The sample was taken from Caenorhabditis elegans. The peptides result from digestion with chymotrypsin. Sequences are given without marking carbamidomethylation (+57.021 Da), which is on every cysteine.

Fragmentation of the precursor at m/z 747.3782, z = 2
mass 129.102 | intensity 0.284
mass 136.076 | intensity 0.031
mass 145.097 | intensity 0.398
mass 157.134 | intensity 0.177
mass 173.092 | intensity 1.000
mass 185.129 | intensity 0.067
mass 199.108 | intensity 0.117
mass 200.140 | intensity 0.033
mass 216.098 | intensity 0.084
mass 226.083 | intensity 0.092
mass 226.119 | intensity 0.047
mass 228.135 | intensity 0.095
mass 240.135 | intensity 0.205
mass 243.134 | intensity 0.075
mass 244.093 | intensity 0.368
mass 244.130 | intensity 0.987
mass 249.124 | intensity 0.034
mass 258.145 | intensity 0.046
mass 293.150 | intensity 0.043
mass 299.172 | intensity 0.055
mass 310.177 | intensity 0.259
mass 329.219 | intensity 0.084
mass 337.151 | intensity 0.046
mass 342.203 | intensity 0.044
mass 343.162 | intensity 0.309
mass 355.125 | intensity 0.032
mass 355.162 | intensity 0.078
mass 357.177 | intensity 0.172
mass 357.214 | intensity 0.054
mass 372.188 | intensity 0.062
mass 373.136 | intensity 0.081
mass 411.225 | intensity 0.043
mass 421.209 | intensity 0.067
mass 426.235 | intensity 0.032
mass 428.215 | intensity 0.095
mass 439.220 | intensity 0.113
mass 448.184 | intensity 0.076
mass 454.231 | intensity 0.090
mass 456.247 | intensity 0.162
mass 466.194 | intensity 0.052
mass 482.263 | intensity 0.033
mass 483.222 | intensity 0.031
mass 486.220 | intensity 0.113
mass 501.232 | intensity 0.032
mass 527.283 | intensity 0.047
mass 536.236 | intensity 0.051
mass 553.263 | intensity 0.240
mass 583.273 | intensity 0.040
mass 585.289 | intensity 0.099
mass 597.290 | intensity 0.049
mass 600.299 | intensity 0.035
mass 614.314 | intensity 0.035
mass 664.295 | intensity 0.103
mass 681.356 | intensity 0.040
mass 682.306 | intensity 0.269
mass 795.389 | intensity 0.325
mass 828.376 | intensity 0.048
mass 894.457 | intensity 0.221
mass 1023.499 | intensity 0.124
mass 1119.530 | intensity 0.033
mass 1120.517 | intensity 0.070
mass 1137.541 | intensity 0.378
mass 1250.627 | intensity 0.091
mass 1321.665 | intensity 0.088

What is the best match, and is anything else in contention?
TAAINEVIENEKY (confidence 99%)

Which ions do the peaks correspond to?
136.076 = immonium Y, 145.097 = a2, 157.134 = int. AI-CO, 173.092 = b2, 185.129 = int. AI, 200.140 = int. IN-CO, 216.098 = int. NE-CO, 226.083 = int. NE-H2O, 226.119 = b3-H2O, 228.135 = int. IN, 240.135 = int. EK-H2O, 243.134 = int. IE, 244.093 = int. NE, 244.130 = b3, 258.145 = int. EK, 293.150 = y2-NH3, 299.172 = int. AIN, 310.177 = y2, 329.219 = a4, 342.203 = int. EVI, 343.162 = int. NEV, 355.125 = int. ENE-H2O, 357.177 = int. INE, 357.214 = b4, 372.188 = int. NEK, 373.136 = int. ENE, 421.209 = y3-H2O, 428.215 = int. AINE, 439.220 = y3, 454.231 = b5-NH3, 456.247 = int. INEV, 486.220 = int. IENE, 501.232 = int. ENEK, 536.236 = y4-NH3, 553.263 = y4, 583.273 = b6-NH3, 600.299 = b6, 664.295 = y5-H2O, 681.356 = b7-H2O, 682.306 = y5, 795.389 = y6, 894.457 = y7, 1023.499 = y8, 1119.530 = y9-H2O, 1120.517 = y9-NH3, 1137.541 = y9, 1250.627 = y10, 1321.665 = y11

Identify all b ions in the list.
b2, b3, b4 and b6.

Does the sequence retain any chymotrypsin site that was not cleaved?
Missed sites: 0.

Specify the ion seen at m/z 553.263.
m/z 553.263, ion y4, the last 4 residues (NEKY), charge 1+.